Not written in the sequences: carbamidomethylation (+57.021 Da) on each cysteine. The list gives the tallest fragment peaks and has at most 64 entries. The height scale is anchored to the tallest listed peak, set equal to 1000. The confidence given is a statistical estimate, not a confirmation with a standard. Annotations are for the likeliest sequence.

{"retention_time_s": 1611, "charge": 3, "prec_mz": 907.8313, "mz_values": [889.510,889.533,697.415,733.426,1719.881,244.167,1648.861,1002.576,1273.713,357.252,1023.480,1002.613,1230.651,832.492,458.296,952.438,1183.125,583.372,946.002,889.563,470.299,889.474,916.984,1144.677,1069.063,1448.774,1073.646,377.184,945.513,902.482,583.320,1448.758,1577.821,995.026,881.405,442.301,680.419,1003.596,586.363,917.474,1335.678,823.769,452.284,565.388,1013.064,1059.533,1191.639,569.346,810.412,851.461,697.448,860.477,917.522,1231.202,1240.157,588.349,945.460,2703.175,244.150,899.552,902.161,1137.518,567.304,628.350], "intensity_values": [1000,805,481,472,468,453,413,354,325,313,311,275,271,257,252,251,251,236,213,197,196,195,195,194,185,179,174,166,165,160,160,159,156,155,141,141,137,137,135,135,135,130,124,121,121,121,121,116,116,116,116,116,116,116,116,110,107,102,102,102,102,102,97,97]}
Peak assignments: y2 at 244.167 | y3 at 357.252 | y4 at 458.296 | y5 at 586.363 | y6 at 733.426 | y7 at 832.492 | y8 at 889.510 | y9 at 1002.613 | y10 at 1073.646 | y11 at 1144.677 | y12 at 1273.713 | b5 at 470.299 | b6 at 583.372 | b7 at 697.415 | b13 at 1191.639 | b15 at 1335.678 | b16 at 1448.774 | b17 at 1577.821 | b18 at 1648.861 | b19 at 1719.881 | y12-18^2 at 628.350 | b5-18 at 452.284 | a5 at 442.301 | precursor-17^3 at 902.161 | int(FQT) at 377.184
Proposed sequence: IGSLVINPGGPGESGIEAALGVFQTLPK (confidence 99%)
Theoretical neutral mass: 2720.4749 Da; Mass error: -1.0 ppm; Matched intensity: 51%; Bond coverage: 16 of 27; Observed mass: 2720.472 Da; Order taken from the database: I1-V5, P8-E13, S14-G15, P27-K28

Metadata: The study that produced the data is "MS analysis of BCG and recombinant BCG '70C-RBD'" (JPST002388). Experimental condition: organism: Mycobacterium bovis BCG; medium: Sauton medium; extract: SDS-PAGE gel band, in-gel trypsin digest. Protease: trypsin. Analysis was carried out on TripleTOF 5600.